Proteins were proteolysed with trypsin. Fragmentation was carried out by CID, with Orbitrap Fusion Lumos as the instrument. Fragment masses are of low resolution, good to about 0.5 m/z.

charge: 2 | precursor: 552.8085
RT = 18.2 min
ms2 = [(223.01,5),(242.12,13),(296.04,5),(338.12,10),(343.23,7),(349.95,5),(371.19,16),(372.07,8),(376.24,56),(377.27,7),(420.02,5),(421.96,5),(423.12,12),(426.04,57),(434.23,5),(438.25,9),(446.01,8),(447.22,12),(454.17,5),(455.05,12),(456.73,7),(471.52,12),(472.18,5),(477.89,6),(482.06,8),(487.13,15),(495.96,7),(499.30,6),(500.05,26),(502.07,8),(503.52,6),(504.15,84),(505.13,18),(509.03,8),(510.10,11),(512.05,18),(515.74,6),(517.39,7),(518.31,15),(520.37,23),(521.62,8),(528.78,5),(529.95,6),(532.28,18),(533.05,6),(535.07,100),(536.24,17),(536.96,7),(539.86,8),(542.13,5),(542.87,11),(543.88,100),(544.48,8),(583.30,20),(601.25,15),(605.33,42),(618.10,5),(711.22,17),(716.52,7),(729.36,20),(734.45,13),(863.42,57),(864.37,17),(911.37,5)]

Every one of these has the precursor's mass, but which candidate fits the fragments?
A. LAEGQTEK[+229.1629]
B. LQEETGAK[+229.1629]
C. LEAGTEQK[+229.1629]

LQEETGAK[+229.1629] (B). Matched b and y fragment ions: 7 for A, 12 for B and 8 for C.

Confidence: 99%
Peak labels: 242.12 b2; 343.23 a3; 371.19 b3; 376.24 y1; 377.27 y1 13C; 447.22 y2; 472.18 a4; 504.15 y3; 505.13 y3 13C; 543.88 prec-H2O^2+; 583.30 b5-H2O; 601.25 b5; 605.33 y4; 711.22 b7-H2O; 729.36 b7; 734.45 y5; 863.42 y6; 864.37 y6 13C